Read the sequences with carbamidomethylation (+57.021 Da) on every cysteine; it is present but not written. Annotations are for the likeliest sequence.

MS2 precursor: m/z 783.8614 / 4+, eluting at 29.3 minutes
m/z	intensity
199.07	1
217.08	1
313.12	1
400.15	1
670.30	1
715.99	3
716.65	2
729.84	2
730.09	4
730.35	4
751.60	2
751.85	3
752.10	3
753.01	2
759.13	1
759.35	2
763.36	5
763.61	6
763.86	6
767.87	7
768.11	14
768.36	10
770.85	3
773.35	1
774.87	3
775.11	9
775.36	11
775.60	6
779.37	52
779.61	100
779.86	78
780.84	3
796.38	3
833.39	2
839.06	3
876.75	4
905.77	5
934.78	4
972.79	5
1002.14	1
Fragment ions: 670.30: y17^3 | 715.99: y18^3 | 796.38: y20^3 | 839.06: y21^3 | 876.75: y22^3 | 905.77: y23^3 | 934.78: y24^3 | 972.79: y25^3 | 729.84: y25^4 | 751.60: y26^4 | 217.08: b2 | 199.07: b2-H2O | 313.12: b3-H2O | 400.15: b4-H2O | 767.87: p-CH4SO^4 | 779.37: p-H2O^4 | 779.61: p-NH3^4 | 730.09: y25^4 M+1 | 730.35: y25^4 M+2 | 751.85: y26^4 M+1 | 752.10: y26^4 M+2 | 768.11: p-CH4SO^4 M+1 | 768.36: p-CH4SO^4 M+2 | 779.86: p-NH3^4 M+1
Candidates:
* ESNSSLQLQHHDTTHEAATYGSM[Oxidation]RPYR: 90%
Modified residues: oxidation on M23 | Molecular formula: C130H198N42O47S | Matched intensity: 83% | Bond coverage: 9 of 26 | From protein: BTB/POZ domain-containing protein KCTD3 (KCTD3, Q9Y597) | Residues: 625-651 | Protein's organism: Homo sapiens | Residues the ladder does not order: L8-Q9, H11-R27

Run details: The sample analysed here came from Homo sapiens. Cleavage enzyme: trypsin. Ion dissociation was performed by HCD.